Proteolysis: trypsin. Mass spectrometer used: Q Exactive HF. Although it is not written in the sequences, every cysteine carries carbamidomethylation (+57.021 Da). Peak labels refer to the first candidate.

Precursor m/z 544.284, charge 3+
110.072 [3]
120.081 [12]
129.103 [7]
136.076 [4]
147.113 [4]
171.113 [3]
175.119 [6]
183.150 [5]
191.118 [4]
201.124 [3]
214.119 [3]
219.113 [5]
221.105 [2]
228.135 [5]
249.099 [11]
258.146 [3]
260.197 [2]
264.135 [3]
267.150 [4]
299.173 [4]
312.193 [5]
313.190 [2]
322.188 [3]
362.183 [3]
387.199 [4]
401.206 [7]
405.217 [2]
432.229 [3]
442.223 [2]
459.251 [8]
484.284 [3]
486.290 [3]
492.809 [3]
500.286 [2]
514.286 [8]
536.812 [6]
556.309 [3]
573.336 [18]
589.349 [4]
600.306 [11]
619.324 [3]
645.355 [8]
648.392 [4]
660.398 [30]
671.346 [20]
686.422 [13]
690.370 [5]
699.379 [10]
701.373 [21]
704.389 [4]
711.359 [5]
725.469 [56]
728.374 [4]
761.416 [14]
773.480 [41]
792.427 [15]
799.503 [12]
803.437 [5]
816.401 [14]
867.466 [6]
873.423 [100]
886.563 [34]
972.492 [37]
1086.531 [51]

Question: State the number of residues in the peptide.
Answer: 14 residues long.

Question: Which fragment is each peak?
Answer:
* 175.12 = y1 +R
* 322.19 = y2 +F
* 459.25 = y3 +H
* 701.37 = y5 +EI
* 816.40 = y6 +D
* 873.42 = y7 +G
* 972.49 = y8 +V
* 1086.53 = y9 +N
* 228.14 = b2 +VQ
* 299.17 = b3 +A
* 442.22 = y3-NH3
* 313.19 = internal VNV
* 432.23 = internal AFVN
* 110.07 = immonium H
* 120.08 = immonium F

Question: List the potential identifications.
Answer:
#1 VQAFVNVGDEIHFR: 0.99